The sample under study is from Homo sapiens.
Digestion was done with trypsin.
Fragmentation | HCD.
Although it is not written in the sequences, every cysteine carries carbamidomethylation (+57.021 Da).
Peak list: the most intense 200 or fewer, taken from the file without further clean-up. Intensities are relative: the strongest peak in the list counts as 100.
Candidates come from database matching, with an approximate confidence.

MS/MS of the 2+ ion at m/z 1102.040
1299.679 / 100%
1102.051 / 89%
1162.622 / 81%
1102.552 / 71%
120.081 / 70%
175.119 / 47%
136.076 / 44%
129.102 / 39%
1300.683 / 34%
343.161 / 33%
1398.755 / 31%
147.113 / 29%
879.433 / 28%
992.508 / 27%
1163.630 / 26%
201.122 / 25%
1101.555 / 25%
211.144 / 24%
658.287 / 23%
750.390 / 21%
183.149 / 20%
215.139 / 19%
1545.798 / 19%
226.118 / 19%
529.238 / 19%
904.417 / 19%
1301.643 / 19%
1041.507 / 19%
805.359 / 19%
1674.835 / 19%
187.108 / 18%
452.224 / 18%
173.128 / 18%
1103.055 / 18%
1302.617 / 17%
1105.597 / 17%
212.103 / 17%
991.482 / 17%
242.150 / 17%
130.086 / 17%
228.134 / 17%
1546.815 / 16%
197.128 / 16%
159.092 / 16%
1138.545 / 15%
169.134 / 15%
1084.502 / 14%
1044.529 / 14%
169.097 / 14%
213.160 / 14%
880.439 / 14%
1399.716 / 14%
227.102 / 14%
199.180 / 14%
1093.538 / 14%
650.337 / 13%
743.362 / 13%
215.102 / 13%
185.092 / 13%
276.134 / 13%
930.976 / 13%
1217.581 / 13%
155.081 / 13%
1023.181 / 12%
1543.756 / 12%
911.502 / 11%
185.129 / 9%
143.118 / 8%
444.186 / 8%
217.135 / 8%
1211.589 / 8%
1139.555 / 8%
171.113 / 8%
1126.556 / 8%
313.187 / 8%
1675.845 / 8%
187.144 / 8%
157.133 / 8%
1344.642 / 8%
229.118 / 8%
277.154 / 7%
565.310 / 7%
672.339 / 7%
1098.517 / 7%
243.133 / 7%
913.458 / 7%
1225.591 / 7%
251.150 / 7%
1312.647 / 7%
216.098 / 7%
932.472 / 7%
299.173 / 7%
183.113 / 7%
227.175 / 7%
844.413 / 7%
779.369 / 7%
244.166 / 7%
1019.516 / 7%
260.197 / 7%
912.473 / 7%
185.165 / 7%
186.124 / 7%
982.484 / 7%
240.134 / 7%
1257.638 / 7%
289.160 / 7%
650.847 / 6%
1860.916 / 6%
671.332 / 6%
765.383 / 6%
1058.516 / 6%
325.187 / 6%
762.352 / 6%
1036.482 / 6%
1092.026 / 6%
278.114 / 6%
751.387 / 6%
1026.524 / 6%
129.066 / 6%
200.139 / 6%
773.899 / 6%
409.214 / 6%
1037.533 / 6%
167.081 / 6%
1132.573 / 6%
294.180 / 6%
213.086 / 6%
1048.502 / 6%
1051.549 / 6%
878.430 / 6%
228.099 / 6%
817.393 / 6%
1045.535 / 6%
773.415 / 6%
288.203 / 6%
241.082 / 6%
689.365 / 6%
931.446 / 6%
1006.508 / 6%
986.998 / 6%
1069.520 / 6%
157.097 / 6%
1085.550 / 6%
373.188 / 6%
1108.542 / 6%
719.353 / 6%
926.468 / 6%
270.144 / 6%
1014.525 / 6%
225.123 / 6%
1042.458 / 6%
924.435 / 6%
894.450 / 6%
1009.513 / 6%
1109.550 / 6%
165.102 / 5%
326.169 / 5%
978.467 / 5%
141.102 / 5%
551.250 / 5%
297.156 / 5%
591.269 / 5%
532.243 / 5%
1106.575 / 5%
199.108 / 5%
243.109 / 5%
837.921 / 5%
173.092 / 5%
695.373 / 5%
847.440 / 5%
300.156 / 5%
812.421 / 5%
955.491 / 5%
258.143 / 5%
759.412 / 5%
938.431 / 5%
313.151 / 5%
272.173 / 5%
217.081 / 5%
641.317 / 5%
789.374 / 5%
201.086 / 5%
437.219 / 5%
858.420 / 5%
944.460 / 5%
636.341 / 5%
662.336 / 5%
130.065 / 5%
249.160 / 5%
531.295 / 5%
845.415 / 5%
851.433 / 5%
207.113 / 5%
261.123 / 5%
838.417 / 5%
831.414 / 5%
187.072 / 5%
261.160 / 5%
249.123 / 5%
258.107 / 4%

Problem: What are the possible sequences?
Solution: DVQWEFVHGLLENAIYGGR (fairly high)

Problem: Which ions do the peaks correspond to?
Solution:
120.081  imm F
136.076  imm Y
143.118  internal GL-CO
157.133  internal AI-CO
159.092  imm W
171.113  internal GL
175.119  y(1)
185.129  internal AI
187.108  a(2)
199.180  internal LL-CO
200.139  internal VQ-CO
215.102  b(2)
215.139  internal LE-CO
225.123  internal LE-H2O
227.175  internal LL
228.134  internal VQ
243.133  internal LE
249.160  internal IY-CO
277.154  internal IY
278.114  internal YGG
289.160  y(3)
299.173  internal NAI
343.161  b(3)
444.186  internal QWE
452.224  y(4)
529.238  b(4)
565.310  y(5)
636.341  y(6)
650.337  y(12)++
658.287  b(5)
750.390  y(7)
751.387  y(7) isotope
773.415  y(14)++
805.359  b(6)
837.921  y(15)++
838.417  y(15)++ isotope
879.433  y(8)
880.439  y(8) isotope
904.417  b(7)
930.976  y(16)++
992.508  y(9)
1044.529  y(18)++
1093.538  prec-NH3++
1098.517  b(9)
1102.051  prec++
1102.552  prec++ isotope
1103.055  prec++ 2nd isotope
1105.597  y(10)
1162.622  y(11)
1163.630  y(11) isotope
1211.589  b(10)
1299.679  y(12)
1300.683  y(12) isotope
1398.755  y(13)
1545.798  y(14)
1674.835  y(15)
1675.845  y(15) isotope
1860.916  y(16)

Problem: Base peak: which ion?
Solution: You are looking at y(12) at m/z 1299.679, which corresponds to the last 12 residues (HGLLENAIYGGR), charge 1+.

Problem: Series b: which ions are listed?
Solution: b2, b3, b4, b5, b6, b7, b9 and b10.